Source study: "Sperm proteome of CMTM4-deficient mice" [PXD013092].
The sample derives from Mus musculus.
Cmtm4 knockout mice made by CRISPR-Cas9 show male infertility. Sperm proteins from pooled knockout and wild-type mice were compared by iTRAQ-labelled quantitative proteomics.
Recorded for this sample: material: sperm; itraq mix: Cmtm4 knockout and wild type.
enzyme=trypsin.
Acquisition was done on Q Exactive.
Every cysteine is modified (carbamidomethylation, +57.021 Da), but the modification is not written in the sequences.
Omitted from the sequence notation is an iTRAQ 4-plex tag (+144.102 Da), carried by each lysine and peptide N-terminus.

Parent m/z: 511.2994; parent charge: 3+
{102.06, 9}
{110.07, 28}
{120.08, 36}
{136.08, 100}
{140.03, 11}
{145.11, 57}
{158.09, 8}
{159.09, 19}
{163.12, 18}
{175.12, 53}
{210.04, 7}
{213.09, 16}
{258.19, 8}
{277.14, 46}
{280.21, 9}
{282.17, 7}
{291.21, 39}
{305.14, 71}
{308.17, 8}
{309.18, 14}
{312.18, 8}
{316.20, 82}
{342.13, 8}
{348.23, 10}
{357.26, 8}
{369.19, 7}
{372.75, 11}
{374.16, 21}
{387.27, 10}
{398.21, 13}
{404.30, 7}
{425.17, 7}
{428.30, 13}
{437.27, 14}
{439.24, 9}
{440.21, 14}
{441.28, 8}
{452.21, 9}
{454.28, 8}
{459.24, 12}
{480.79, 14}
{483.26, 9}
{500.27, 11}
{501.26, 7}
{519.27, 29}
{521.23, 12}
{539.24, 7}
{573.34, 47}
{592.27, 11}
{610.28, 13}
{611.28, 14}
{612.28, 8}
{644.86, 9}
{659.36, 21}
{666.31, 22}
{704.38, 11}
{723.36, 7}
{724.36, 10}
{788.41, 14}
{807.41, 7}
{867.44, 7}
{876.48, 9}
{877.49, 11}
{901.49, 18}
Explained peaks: 175.12 = y1+ +R, 312.18 = y2+ +H, 459.24 = y3+ +F, 659.36 = y5+ +SL, 788.41 = y6+ +E, 901.49 = y7+ +L, 644.86 = y9++ +KD, 316.20 = b3++ +VKD, 372.75 = b4++ +L, 437.27 = b5++ +E, 480.79 = b6++ +S, 158.09 = y1-NH3+, 398.21 = internal LFH, 102.06 = E immonium, 110.07 = H immonium, 120.08 = F immonium, 145.11 = whole tag
First choice: VKDLESLFHR, 0.99
Mass error: +0.1 ppm; Intensity explained: 35%; Bond coverage: 8 of 9; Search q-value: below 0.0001; Organism: Mus musculus; Precursor neutral mass: 1530.876 Da